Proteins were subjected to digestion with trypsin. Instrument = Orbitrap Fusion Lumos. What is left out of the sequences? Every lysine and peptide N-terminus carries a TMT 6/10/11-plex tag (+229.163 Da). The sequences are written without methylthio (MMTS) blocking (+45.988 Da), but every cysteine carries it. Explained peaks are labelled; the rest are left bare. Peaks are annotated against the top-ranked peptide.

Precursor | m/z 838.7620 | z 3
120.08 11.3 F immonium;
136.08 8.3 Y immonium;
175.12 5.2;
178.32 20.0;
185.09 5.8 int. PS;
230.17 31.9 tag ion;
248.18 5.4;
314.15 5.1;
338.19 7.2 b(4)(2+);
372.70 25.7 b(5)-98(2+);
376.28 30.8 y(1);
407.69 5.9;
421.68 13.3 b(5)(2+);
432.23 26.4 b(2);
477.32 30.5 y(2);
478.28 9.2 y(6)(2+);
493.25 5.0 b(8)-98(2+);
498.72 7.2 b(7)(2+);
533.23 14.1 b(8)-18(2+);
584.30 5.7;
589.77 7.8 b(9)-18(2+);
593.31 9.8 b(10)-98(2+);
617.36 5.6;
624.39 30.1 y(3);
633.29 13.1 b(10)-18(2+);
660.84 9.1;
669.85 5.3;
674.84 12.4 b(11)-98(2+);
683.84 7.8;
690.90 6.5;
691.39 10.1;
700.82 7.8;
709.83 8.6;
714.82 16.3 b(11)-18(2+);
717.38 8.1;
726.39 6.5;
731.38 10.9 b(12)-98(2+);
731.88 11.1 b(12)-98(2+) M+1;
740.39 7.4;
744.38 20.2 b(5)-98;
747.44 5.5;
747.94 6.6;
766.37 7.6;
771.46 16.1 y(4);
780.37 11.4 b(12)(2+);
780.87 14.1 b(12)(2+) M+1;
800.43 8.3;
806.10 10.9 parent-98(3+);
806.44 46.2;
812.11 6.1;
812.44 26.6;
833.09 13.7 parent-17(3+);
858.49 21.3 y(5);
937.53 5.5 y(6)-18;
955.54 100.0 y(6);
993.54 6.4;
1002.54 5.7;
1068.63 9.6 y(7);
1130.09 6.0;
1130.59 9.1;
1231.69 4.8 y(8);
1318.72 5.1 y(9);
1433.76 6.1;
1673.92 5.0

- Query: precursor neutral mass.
  Take the m/z, subtract 1.00728, multiply what remains by 3, and you get 2513.264 Da.

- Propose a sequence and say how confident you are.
  - SDSRS[Phospho]PGSISYLPSFFTK, probability 98%

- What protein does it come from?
  Nuclear receptor corepressor 1 (Ncor1, Q60974), residues 2194 to 2211.

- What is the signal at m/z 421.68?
  The ion b(5)(2+) gives the peak at m/z 421.68; it corresponds to the first 5 residues (SDSRS), charge 2+.